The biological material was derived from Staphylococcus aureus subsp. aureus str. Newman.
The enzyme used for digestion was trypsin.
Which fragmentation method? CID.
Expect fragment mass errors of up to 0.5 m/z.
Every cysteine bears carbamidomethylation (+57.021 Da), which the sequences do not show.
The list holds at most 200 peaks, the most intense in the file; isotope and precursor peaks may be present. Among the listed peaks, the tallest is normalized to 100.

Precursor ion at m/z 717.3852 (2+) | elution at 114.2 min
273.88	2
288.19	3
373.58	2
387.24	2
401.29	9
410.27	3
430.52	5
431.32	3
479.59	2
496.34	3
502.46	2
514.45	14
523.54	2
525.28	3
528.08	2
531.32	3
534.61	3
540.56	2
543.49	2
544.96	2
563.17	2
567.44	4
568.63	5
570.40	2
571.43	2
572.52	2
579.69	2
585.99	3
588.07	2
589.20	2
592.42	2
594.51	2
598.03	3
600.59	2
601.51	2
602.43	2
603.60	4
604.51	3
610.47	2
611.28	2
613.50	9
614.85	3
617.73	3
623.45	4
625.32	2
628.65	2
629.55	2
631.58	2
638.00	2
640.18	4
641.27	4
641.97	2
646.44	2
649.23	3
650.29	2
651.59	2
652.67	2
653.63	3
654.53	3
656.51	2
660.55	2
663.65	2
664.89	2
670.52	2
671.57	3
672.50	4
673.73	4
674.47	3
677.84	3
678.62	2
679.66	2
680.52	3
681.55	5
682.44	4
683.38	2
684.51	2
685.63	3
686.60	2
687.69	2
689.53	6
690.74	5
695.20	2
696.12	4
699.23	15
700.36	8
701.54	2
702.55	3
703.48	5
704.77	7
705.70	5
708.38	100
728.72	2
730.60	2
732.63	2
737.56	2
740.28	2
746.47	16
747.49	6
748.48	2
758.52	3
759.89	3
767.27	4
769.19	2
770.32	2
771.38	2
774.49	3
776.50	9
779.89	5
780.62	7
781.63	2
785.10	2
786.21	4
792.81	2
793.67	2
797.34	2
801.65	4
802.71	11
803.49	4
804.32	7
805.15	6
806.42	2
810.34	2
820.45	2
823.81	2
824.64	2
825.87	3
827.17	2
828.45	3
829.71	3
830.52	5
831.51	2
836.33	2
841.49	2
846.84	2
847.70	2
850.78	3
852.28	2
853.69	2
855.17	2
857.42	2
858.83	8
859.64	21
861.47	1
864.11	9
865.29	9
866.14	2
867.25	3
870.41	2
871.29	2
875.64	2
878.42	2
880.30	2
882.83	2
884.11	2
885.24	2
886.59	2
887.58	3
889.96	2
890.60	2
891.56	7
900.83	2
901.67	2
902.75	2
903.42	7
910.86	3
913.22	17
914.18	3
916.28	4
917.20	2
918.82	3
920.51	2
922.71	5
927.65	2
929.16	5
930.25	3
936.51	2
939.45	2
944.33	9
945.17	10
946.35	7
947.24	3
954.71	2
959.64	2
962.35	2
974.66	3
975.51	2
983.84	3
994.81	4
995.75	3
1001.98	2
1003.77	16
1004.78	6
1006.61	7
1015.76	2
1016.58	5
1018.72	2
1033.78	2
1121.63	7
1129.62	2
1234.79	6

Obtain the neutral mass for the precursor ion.
First m/z − 1.00728, then × 2: 1432.756 Da.

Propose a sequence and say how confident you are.
QALDDDYVILLR [very strong, 99%]

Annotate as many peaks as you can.
p-18^2 = 708.38, y4 = 514.45, y3 = 401.29, y6 = 776.50, y5 = 613.50, y7 = 891.56, b8-17 = 903.42, y8 = 1006.61, b7-17 = 804.32, y9 = 1121.63, y10 = 1234.79, b6-17 = 641.27, y2 = 288.19, b5-18 = 525.28, b4-18 = 410.27

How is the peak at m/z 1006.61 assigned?
The ion y8 gives the peak at m/z 1006.61; it corresponds to the last 8 residues (DDYVILLR), charge 1+.